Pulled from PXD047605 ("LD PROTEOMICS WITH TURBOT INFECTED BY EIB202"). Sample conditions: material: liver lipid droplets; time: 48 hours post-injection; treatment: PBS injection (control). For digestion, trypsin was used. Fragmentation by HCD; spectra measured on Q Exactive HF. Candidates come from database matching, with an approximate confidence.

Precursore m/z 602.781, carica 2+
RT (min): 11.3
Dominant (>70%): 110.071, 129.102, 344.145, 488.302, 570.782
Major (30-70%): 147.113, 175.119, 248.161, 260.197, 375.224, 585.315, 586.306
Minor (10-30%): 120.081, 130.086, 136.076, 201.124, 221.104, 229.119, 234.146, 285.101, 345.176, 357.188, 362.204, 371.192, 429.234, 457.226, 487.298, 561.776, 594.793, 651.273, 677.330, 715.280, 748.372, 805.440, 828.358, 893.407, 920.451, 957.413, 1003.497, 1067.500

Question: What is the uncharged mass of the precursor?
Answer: From (m/z − 1.00728) × 2 we get 1203.547 Da.

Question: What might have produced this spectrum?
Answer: HM[+15.9949]DLSDLETK
Posterior probability: 99%

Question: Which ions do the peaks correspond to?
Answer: Imm-H (110.071), precursor-CH4SO²⁺ (570.782), y1-H2O (129.102), y1 (147.113), y2 (248.161), y8 (920.451), y1-NH3 (130.086), b8 (957.413), y9 (1067.500), b6 (715.280), y9-CH4SO (1003.497), internal LSDL (429.234), b2 (285.101), b8-CH4SO (893.407), b6-CH4SO (651.273), b7 (828.358), b2-CH4SO (221.104), y7 (805.440)

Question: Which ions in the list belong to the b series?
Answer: b2, b6, b7 and b8.

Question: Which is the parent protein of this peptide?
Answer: 2-amino-3-ketobutyrate coenzyme A ligase, mitochondrial (F2P81_014660, A0A6A4SKJ2), residues 821 to 830; the same sequence is also encoded elsewhere (other genes: 2).

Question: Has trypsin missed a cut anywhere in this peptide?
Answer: None were missed.